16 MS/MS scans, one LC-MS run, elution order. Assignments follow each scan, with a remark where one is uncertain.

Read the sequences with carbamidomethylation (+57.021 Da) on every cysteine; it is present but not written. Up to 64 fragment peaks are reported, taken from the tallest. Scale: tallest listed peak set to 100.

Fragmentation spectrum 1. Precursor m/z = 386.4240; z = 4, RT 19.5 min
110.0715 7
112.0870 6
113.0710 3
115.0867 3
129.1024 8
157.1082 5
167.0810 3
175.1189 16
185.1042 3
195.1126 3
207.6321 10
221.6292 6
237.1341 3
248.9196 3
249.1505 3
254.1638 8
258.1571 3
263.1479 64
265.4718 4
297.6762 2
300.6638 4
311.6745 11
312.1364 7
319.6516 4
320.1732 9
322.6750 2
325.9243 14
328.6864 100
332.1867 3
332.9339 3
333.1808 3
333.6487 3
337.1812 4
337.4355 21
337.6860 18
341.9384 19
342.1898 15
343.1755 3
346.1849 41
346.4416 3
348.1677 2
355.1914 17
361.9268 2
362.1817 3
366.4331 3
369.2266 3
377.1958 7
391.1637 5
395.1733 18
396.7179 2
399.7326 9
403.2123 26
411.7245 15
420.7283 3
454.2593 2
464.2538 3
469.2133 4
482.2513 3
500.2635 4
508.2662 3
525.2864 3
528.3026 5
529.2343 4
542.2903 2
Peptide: unidentified

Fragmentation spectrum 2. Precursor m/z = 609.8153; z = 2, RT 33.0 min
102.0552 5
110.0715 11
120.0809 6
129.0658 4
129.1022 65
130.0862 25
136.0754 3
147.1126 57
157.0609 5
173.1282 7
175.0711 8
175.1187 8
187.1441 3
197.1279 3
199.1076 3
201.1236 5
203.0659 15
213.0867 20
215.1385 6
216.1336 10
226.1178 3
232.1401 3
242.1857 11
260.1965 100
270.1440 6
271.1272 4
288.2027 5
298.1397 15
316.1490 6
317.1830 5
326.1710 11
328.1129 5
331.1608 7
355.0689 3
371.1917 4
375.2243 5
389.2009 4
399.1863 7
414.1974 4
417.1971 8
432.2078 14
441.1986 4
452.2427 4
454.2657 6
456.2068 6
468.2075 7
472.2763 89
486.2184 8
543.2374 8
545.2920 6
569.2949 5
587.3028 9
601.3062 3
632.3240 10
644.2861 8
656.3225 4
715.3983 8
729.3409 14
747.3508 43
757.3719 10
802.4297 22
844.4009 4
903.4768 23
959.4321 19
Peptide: (+42.01)-SSVSEVNVDIK
Match confidence: low
Marked peaks: 102.0552 a1, 129.1022 y1-H2O, 130.0862 y1-NH3, 147.1126 y1, 242.1857 y2-H2O, 260.1965 y2, 298.1397 b3-H2O, 316.1490 b3, 375.2243 y3, 452.2427 y8 2+, 545.2920 y10 2+, 601.3062 parent-NH3 2+, 844.4009 b8, 903.4768 y8, 959.4321 b9

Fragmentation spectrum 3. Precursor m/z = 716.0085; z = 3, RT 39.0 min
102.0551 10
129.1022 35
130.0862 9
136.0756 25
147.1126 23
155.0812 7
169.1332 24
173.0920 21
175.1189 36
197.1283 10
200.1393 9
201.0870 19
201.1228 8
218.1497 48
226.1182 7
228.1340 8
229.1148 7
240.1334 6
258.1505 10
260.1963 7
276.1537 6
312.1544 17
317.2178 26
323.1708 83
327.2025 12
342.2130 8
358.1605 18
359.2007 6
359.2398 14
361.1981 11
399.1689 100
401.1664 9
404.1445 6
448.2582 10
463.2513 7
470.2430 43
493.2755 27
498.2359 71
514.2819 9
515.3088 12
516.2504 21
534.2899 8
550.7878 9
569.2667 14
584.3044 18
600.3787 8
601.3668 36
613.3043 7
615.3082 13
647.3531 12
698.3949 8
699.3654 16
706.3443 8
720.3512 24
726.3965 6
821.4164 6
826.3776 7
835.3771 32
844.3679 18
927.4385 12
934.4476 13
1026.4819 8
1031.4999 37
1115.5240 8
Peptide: not identified

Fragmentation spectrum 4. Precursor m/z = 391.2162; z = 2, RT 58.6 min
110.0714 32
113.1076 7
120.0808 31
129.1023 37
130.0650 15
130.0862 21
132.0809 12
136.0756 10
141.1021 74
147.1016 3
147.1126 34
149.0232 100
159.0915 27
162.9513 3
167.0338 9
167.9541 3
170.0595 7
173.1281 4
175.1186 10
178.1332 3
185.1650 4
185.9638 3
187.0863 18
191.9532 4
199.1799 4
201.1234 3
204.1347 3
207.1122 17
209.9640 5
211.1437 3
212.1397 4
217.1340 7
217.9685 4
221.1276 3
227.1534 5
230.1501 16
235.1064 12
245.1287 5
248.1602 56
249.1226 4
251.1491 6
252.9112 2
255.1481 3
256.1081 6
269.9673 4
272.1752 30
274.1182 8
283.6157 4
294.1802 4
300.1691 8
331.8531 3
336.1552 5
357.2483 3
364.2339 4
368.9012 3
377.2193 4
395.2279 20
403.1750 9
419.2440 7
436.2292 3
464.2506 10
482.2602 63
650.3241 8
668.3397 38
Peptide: unidentified

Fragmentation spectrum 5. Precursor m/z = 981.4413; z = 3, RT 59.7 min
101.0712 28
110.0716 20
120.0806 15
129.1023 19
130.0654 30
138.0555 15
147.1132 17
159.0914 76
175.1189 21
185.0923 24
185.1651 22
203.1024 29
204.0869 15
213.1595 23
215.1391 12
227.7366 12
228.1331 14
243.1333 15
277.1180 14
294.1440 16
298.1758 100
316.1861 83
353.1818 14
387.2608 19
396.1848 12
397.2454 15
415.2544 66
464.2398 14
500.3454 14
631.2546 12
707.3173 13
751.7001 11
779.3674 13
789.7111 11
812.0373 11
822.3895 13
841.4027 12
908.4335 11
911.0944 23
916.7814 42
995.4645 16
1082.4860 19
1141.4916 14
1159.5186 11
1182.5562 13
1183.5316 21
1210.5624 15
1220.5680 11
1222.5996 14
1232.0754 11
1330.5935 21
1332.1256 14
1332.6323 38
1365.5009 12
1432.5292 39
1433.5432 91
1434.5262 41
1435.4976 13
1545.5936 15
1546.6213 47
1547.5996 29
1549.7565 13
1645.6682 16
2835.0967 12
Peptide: not identified

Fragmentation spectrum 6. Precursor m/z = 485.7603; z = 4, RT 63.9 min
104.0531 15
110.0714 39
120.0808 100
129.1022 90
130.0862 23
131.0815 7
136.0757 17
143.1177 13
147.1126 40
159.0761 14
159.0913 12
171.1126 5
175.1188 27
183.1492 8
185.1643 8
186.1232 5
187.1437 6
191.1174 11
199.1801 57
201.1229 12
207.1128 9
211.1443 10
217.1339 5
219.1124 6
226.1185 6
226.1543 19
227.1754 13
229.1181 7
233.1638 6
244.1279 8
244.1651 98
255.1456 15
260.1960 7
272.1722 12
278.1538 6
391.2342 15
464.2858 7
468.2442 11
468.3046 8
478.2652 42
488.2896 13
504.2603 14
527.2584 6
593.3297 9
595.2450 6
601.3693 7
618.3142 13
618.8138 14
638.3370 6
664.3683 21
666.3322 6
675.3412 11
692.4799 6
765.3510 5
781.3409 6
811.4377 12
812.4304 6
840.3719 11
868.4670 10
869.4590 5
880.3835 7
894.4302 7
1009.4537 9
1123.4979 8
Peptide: unassigned

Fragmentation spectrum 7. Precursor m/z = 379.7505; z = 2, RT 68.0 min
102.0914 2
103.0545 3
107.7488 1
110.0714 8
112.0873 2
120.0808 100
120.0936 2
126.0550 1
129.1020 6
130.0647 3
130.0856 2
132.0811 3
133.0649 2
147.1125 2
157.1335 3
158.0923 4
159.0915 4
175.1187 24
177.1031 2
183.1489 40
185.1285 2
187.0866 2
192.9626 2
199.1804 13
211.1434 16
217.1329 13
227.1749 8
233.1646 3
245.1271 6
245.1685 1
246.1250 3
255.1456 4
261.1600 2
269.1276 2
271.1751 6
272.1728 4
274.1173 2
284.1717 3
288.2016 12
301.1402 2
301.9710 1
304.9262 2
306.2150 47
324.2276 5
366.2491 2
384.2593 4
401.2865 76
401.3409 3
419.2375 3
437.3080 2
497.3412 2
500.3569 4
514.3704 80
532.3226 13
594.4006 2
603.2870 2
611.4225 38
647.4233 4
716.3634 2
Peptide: KAALLSR
Match confidence: low
Other possibilities: AATIILR via the M+1 peak - very low
The evidence is split between these peptides.
Marked peaks (top candidate): 112.0873 imm R-NH3, 158.0923 y1-NH3, 175.1187 y1, 245.1271 y2-NH3, 271.1751 b3, 366.2491 b4-H2O, 384.2593 b4, 497.3412 b5

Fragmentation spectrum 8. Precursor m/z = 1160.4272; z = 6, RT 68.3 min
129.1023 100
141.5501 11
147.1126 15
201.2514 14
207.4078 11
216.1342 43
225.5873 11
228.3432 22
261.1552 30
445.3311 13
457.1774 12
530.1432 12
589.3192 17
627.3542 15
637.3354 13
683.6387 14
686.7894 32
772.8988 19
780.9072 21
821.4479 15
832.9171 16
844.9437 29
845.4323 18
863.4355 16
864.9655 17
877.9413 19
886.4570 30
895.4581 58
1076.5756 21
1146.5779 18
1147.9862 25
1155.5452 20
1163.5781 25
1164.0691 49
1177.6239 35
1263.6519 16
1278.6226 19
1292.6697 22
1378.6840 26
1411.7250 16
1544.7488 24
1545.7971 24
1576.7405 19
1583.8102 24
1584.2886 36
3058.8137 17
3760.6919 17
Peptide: no peptide assigned

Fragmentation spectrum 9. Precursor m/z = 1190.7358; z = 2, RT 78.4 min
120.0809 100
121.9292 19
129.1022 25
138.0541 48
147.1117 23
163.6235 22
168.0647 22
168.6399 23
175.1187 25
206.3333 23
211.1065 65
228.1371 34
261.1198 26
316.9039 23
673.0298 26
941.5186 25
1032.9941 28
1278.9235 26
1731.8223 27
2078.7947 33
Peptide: unidentified

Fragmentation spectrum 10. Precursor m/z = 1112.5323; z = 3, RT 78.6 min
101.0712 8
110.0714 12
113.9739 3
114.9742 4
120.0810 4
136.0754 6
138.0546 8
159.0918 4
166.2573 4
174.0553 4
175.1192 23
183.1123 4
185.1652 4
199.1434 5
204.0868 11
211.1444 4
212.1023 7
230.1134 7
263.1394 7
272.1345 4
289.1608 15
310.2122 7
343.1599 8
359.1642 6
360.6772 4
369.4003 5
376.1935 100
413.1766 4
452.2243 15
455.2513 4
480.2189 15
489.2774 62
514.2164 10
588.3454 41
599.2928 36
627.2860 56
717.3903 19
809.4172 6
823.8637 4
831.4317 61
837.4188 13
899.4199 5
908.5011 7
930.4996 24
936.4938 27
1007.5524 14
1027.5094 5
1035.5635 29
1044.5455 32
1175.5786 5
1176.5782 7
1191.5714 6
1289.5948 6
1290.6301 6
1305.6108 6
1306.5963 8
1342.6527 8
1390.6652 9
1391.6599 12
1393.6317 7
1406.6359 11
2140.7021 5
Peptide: no reliable match

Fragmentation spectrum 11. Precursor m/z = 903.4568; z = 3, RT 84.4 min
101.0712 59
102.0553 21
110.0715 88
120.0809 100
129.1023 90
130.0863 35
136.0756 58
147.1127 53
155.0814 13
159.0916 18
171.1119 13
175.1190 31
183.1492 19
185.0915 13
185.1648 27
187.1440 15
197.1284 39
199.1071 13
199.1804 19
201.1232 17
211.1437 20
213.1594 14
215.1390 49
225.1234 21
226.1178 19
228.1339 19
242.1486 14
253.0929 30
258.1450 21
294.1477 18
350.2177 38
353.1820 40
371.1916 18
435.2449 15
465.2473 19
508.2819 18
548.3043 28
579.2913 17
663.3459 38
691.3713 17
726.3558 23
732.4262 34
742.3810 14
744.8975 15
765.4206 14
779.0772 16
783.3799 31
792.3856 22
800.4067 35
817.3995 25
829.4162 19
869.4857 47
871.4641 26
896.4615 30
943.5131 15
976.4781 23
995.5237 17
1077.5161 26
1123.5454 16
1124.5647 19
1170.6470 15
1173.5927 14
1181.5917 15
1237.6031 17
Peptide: no confident match

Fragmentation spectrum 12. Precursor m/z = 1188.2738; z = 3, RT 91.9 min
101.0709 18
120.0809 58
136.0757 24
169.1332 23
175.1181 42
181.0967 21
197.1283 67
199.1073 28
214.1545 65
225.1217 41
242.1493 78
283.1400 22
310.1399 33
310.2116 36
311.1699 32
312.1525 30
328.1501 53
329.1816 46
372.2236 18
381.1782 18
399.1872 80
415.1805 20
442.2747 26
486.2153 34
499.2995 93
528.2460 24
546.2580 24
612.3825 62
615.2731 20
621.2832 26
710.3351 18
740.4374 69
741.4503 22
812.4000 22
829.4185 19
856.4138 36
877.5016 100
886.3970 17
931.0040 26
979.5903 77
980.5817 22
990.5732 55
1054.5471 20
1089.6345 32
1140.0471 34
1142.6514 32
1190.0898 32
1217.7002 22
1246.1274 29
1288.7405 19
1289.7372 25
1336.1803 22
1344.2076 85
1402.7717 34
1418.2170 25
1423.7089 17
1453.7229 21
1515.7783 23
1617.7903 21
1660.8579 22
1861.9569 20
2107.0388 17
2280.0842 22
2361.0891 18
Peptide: no peptide assigned

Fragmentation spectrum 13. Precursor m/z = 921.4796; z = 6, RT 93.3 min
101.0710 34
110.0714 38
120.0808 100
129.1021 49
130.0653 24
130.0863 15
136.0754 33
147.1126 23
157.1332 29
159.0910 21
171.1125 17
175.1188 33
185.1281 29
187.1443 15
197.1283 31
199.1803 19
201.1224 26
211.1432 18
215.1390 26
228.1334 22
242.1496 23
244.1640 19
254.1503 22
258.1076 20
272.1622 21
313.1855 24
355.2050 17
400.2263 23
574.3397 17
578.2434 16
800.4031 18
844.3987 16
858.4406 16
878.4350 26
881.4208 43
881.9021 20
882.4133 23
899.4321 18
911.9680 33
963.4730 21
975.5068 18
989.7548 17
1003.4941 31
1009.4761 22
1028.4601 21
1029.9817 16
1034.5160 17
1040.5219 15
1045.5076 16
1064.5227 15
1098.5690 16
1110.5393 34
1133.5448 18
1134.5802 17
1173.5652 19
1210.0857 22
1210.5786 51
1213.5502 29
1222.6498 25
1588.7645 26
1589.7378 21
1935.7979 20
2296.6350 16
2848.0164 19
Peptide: unidentified

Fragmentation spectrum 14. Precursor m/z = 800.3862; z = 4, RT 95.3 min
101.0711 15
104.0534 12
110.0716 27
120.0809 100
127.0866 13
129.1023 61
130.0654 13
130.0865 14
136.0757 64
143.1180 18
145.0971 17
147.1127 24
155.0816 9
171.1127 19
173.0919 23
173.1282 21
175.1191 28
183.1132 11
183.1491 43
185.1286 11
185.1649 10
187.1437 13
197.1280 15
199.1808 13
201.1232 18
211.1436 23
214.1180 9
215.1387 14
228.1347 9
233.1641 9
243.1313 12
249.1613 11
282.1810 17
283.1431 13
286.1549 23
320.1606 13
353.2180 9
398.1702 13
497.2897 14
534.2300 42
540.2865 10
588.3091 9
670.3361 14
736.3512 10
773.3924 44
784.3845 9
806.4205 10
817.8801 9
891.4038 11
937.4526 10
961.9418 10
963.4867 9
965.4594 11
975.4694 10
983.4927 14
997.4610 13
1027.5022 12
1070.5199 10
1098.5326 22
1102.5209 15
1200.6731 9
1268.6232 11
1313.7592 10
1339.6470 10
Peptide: none found

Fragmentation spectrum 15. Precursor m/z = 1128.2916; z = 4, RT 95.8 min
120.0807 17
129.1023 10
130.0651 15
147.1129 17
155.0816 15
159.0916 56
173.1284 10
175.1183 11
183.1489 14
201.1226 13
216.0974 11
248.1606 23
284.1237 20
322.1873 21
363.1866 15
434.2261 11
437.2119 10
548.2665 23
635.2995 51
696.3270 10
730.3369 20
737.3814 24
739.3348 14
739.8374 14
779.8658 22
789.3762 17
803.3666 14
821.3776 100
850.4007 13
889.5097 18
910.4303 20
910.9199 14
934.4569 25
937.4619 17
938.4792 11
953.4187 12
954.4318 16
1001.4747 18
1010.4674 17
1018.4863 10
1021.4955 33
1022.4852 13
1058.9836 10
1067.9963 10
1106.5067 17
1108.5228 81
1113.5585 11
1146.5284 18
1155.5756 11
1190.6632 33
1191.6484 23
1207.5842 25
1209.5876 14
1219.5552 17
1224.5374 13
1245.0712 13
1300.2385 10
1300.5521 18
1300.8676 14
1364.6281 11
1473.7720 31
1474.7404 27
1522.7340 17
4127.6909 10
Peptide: no reliable match

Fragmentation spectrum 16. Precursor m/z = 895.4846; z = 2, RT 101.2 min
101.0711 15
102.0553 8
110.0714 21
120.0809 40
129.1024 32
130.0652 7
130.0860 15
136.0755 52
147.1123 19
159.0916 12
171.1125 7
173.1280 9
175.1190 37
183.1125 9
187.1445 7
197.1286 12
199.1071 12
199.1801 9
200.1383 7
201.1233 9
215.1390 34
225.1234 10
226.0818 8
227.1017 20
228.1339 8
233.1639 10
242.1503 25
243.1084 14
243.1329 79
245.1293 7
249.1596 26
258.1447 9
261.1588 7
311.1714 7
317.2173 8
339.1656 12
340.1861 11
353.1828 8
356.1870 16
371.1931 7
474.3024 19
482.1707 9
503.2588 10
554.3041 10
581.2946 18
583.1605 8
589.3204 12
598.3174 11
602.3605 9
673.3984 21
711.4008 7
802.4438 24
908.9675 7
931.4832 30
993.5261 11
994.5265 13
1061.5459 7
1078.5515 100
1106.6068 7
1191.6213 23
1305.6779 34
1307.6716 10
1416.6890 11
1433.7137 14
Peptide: not identified

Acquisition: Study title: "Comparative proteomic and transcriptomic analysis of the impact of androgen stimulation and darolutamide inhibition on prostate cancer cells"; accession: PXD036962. Taxon: Homo sapiens. The proteins were cleaved with trypsin. The fragmentation method was HCD, and the measurements were made on Q Exactive Plus.